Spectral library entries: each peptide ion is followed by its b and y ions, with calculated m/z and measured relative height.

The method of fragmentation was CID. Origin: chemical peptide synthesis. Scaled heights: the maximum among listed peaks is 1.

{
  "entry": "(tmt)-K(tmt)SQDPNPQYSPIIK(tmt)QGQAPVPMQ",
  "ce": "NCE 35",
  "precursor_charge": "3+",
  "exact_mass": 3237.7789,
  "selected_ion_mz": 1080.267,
  "peakList": [
  {"mz": 1722.977, "intensity": 0.02, "ion": "y14"},
  {"mz": 1635.945, "intensity": 0.04, "ion": "y13"},
  {"mz": 1603.848, "intensity": 0.02, "ion": "b10"},
  {"mz": 1546.862, "intensity": 0.03, "ion": "b22^2+"},
  {"mz": 1516.816, "intensity": 0.03, "ion": "b9"},
  {"mz": 1432.816, "intensity": 1.00, "ion": "b20^2+"},
  {"mz": 1425.809, "intensity": 0.06, "ion": "y11"},
  {"mz": 1383.281, "intensity": 0.03, "ion": "b19^2+"},
  {"mz": 1353.753, "intensity": 0.03, "ion": "b8"},
  {"mz": 1334.755, "intensity": 0.49, "ion": "b18^2+"},
  {"mz": 1326.686, "intensity": 0.02, "ion": "y22^2+"},
  {"mz": 1312.724, "intensity": 0.05, "ion": "y10"},
  {"mz": 1299.236, "intensity": 0.22, "ion": "b17^2+"},
  {"mz": 1235.207, "intensity": 0.03, "ion": "b16^2+"},
  {"mz": 1206.696, "intensity": 0.09, "ion": "b15^2+"},
  {"mz": 1161.628, "intensity": 0.05, "ion": "y19^2+"},
  {"mz": 1142.667, "intensity": 0.10, "ion": "b14^2+"},
  {"mz": 1128.641, "intensity": 0.11, "ion": "b6"},
  {"mz": 1056.080, "intensity": 0.08, "ion": "y17^2+"},
  {"mz": 1014.598, "intensity": 0.02, "ion": "b5"},
  {"mz": 1007.553, "intensity": 0.05, "ion": "y16^2+"},
  {"mz": 964.038, "intensity": 0.07, "ion": "b13^2+"},
  {"mz": 955.467, "intensity": 0.66, "ion": "y9"},
  {"mz": 917.546, "intensity": 0.22, "ion": "b4"},
  {"mz": 907.496, "intensity": 0.07, "ion": "b12^2+"},
  {"mz": 861.992, "intensity": 0.01, "ion": "y14^2+"},
  {"mz": 850.954, "intensity": 0.02, "ion": "b11^2+"},
  {"mz": 827.408, "intensity": 0.01, "ion": "y8"},
  {"mz": 818.476, "intensity": 0.02, "ion": "y13^2+"},
  {"mz": 802.519, "intensity": 0.12, "ion": "b3"},
  {"mz": 770.387, "intensity": 0.01, "ion": "y7"},
  {"mz": 758.912, "intensity": 0.06, "ion": "b9^2+"},
  {"mz": 677.380, "intensity": 0.07, "ion": "b8^2+"},
  {"mz": 642.328, "intensity": 0.02, "ion": "y6"},
  {"mz": 587.428, "intensity": 0.02, "ion": "b1"},
  {"mz": 571.291, "intensity": 0.05, "ion": "y5"},
  {"mz": 564.824, "intensity": 0.04, "ion": "b6^2+"},
  {"mz": 459.276, "intensity": 0.13, "ion": "b4^2+"},
  {"mz": 375.170, "intensity": 0.10, "ion": "y3"}
]
}

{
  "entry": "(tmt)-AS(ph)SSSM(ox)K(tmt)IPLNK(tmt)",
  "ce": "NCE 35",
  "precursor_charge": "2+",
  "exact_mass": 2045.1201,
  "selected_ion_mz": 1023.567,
  "peakList": [
  {"mz": 1670.859, "intensity": 0.03, "ion": "b11"},
  {"mz": 1578.929, "intensity": 0.06, "ion": "y10"},
  {"mz": 1556.816, "intensity": 0.03, "ion": "b10"},
  {"mz": 1491.897, "intensity": 0.02, "ion": "y9"},
  {"mz": 1443.732, "intensity": 0.01, "ion": "b9"},
  {"mz": 1404.865, "intensity": 0.03, "ion": "y8"},
  {"mz": 1346.679, "intensity": 0.31, "ion": "b8"},
  {"mz": 1317.833, "intensity": 0.02, "ion": "y7"},
  {"mz": 1233.595, "intensity": 0.04, "ion": "b7"},
  {"mz": 1170.797, "intensity": 0.06, "ion": "y6"},
  {"mz": 876.337, "intensity": 0.01, "ion": "b6"},
  {"mz": 873.467, "intensity": 0.04, "ion": "y11^2+"},
  {"mz": 835.933, "intensity": 0.16, "ion": "b11^2+"},
  {"mz": 813.540, "intensity": 0.13, "ion": "y5"},
  {"mz": 789.968, "intensity": 0.10, "ion": "y10^2+"},
  {"mz": 778.912, "intensity": 0.03, "ion": "b10^2+"},
  {"mz": 746.452, "intensity": 0.01, "ion": "y9^2+"},
  {"mz": 722.370, "intensity": 0.04, "ion": "b9^2+"},
  {"mz": 702.936, "intensity": 0.02, "ion": "y8^2+"},
  {"mz": 700.456, "intensity": 1.00, "ion": "y4"},
  {"mz": 673.843, "intensity": 0.02, "ion": "b8^2+"},
  {"mz": 617.301, "intensity": 0.01, "ion": "b7^2+"},
  {"mz": 603.403, "intensity": 0.04, "ion": "y3"},
  {"mz": 585.902, "intensity": 0.04, "ion": "y6^2+"},
  {"mz": 490.319, "intensity": 0.07, "ion": "y2"},
  {"mz": 468.206, "intensity": 0.02, "ion": "b2"},
  {"mz": 376.276, "intensity": 0.10, "ion": "y1"},
  {"mz": 301.207, "intensity": 0.01, "ion": "b1"}
]
}

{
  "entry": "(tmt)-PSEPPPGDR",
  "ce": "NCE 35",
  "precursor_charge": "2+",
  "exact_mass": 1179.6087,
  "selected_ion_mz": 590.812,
  "peakList": [
  {"mz": 1006.504, "intensity": 0.26, "ion": "b8"},
  {"mz": 891.477, "intensity": 0.03, "ion": "b7"},
  {"mz": 854.400, "intensity": 0.03, "ion": "y8"},
  {"mz": 834.456, "intensity": 0.07, "ion": "b6"},
  {"mz": 767.368, "intensity": 0.04, "ion": "y7"},
  {"mz": 737.403, "intensity": 0.03, "ion": "b5"},
  {"mz": 640.350, "intensity": 0.12, "ion": "b4"},
  {"mz": 638.326, "intensity": 0.78, "ion": "y6"},
  {"mz": 543.298, "intensity": 1.00, "ion": "b3"},
  {"mz": 541.273, "intensity": 0.21, "ion": "y5"},
  {"mz": 444.220, "intensity": 0.05, "ion": "y4"},
  {"mz": 414.255, "intensity": 0.08, "ion": "b2"},
  {"mz": 384.188, "intensity": 0.02, "ion": "y7^2+"},
  {"mz": 347.167, "intensity": 0.02, "ion": "y3"},
  {"mz": 290.146, "intensity": 0.02, "ion": "y2"},
  {"mz": 175.119, "intensity": 0.08, "ion": "y1"}
]
}

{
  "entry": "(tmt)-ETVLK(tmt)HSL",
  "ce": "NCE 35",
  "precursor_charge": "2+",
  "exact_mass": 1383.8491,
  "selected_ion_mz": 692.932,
  "peakList": [
  {"mz": 1029.671, "intensity": 0.14, "ion": "b5"},
  {"mz": 1026.651, "intensity": 0.22, "ion": "y7"},
  {"mz": 925.603, "intensity": 0.10, "ion": "y6"},
  {"mz": 826.535, "intensity": 0.20, "ion": "y5"},
  {"mz": 713.451, "intensity": 0.19, "ion": "y4"},
  {"mz": 672.413, "intensity": 0.26, "ion": "b4"},
  {"mz": 627.385, "intensity": 1.00, "ion": "b7^2+"},
  {"mz": 583.869, "intensity": 0.78, "ion": "b6^2+"},
  {"mz": 559.329, "intensity": 0.20, "ion": "b3"},
  {"mz": 515.339, "intensity": 0.59, "ion": "b5^2+"},
  {"mz": 460.260, "intensity": 0.13, "ion": "b2"},
  {"mz": 359.213, "intensity": 0.15, "ion": "b1"},
  {"mz": 357.229, "intensity": 0.01, "ion": "y4^2+"},
  {"mz": 356.193, "intensity": 0.05, "ion": "y3"}
]
}

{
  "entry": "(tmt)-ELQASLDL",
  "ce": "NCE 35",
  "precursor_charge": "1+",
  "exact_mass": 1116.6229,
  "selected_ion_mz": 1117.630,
  "peakList": [
  {"mz": 986.536, "intensity": 1.00, "ion": "b7"},
  {"mz": 871.509, "intensity": 0.24, "ion": "b6"},
  {"mz": 759.425, "intensity": 0.04, "ion": "y7"},
  {"mz": 758.425, "intensity": 0.27, "ion": "b5"},
  {"mz": 671.393, "intensity": 0.20, "ion": "b4"},
  {"mz": 600.355, "intensity": 0.22, "ion": "b3"},
  {"mz": 472.297, "intensity": 0.08, "ion": "b2"},
  {"mz": 359.213, "intensity": 0.05, "ion": "b1"}
]
}

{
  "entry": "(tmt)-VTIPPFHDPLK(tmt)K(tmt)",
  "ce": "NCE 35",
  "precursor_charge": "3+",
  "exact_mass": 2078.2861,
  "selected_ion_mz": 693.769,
  "peakList": [
  {"mz": 1233.683, "intensity": 0.03, "ion": "b9"},
  {"mz": 1136.630, "intensity": 0.25, "ion": "b8"},
  {"mz": 1058.697, "intensity": 0.03, "ion": "y5"},
  {"mz": 1021.603, "intensity": 0.02, "ion": "b7"},
  {"mz": 943.670, "intensity": 0.16, "ion": "y4"},
  {"mz": 884.544, "intensity": 0.07, "ion": "b6"},
  {"mz": 876.035, "intensity": 0.05, "ion": "y11^2+"},
  {"mz": 852.516, "intensity": 0.04, "ion": "b11^2+"},
  {"mz": 846.618, "intensity": 0.02, "ion": "y3"},
  {"mz": 825.511, "intensity": 0.03, "ion": "y10^2+"},
  {"mz": 768.969, "intensity": 0.49, "ion": "y9^2+"},
  {"mz": 733.534, "intensity": 0.02, "ion": "y2"},
  {"mz": 720.442, "intensity": 0.03, "ion": "y8^2+"},
  {"mz": 671.916, "intensity": 0.20, "ion": "y7^2+"},
  {"mz": 640.423, "intensity": 0.05, "ion": "b4"},
  {"mz": 617.345, "intensity": 0.02, "ion": "b9^2+"},
  {"mz": 598.382, "intensity": 0.05, "ion": "y6^2+"},
  {"mz": 568.819, "intensity": 0.08, "ion": "b8^2+"},
  {"mz": 543.370, "intensity": 0.19, "ion": "b3"},
  {"mz": 529.852, "intensity": 0.06, "ion": "y5^2+"},
  {"mz": 511.305, "intensity": 0.02, "ion": "b7^2+"},
  {"mz": 472.339, "intensity": 1.00, "ion": "y4^2+"},
  {"mz": 430.286, "intensity": 0.08, "ion": "b2"},
  {"mz": 423.812, "intensity": 0.02, "ion": "y3^2+"},
  {"mz": 376.276, "intensity": 0.13, "ion": "y1"},
  {"mz": 367.270, "intensity": 0.01, "ion": "y2^2+"},
  {"mz": 329.239, "intensity": 0.04, "ion": "b1"}
]
}

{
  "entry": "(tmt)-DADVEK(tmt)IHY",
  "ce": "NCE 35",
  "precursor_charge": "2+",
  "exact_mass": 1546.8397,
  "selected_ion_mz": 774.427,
  "peakList": [
  {"mz": 1229.714, "intensity": 0.12, "ion": "b7"},
  {"mz": 1203.657, "intensity": 0.09, "ion": "y8"},
  {"mz": 1132.620, "intensity": 0.04, "ion": "y7"},
  {"mz": 1116.630, "intensity": 0.06, "ion": "b6"},
  {"mz": 1017.593, "intensity": 0.30, "ion": "y6"},
  {"mz": 918.525, "intensity": 0.06, "ion": "y5"},
  {"mz": 789.482, "intensity": 0.09, "ion": "y4"},
  {"mz": 759.372, "intensity": 0.09, "ion": "b5"},
  {"mz": 683.890, "intensity": 1.00, "ion": "b8^2+"},
  {"mz": 630.330, "intensity": 0.05, "ion": "b4"},
  {"mz": 615.361, "intensity": 0.35, "ion": "b7^2+"},
  {"mz": 602.332, "intensity": 0.03, "ion": "y8^2+"},
  {"mz": 558.819, "intensity": 0.26, "ion": "b6^2+"},
  {"mz": 531.261, "intensity": 0.37, "ion": "b3"},
  {"mz": 432.224, "intensity": 0.01, "ion": "y3"},
  {"mz": 416.234, "intensity": 0.03, "ion": "b2"},
  {"mz": 345.197, "intensity": 0.09, "ion": "b1"},
  {"mz": 319.140, "intensity": 0.06, "ion": "y2"}
]
}

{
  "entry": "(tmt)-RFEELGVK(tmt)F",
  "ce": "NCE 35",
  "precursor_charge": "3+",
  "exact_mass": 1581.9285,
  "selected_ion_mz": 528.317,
  "peakList": [
  {"mz": 1060.599, "intensity": 0.06, "ion": "b7"},
  {"mz": 961.530, "intensity": 0.15, "ion": "b6"},
  {"mz": 921.561, "intensity": 0.12, "ion": "y6"},
  {"mz": 904.509, "intensity": 0.09, "ion": "b5"},
  {"mz": 792.518, "intensity": 0.44, "ion": "y5"},
  {"mz": 791.425, "intensity": 0.09, "ion": "b4"},
  {"mz": 709.432, "intensity": 0.53, "ion": "b8^2+"},
  {"mz": 679.434, "intensity": 0.74, "ion": "y4"},
  {"mz": 662.382, "intensity": 0.09, "ion": "b3"},
  {"mz": 622.413, "intensity": 0.32, "ion": "y3"},
  {"mz": 533.340, "intensity": 0.03, "ion": "b2"},
  {"mz": 530.803, "intensity": 0.06, "ion": "b7^2+"},
  {"mz": 523.344, "intensity": 1.00, "ion": "y2"},
  {"mz": 481.269, "intensity": 0.88, "ion": "b6^2+"},
  {"mz": 461.284, "intensity": 0.06, "ion": "y6^2+"},
  {"mz": 452.758, "intensity": 0.35, "ion": "b5^2+"},
  {"mz": 396.763, "intensity": 0.56, "ion": "y5^2+"},
  {"mz": 396.216, "intensity": 0.88, "ion": "b4^2+"},
  {"mz": 386.271, "intensity": 0.18, "ion": "b1"},
  {"mz": 331.695, "intensity": 0.38, "ion": "b3^2+"},
  {"mz": 267.173, "intensity": 0.09, "ion": "b2^2+"},
  {"mz": 262.176, "intensity": 0.03, "ion": "y2^2+"},
  {"mz": 193.639, "intensity": 0.09, "ion": "b1^2+"},
  {"mz": 166.086, "intensity": 0.18, "ion": "y1"}
]
}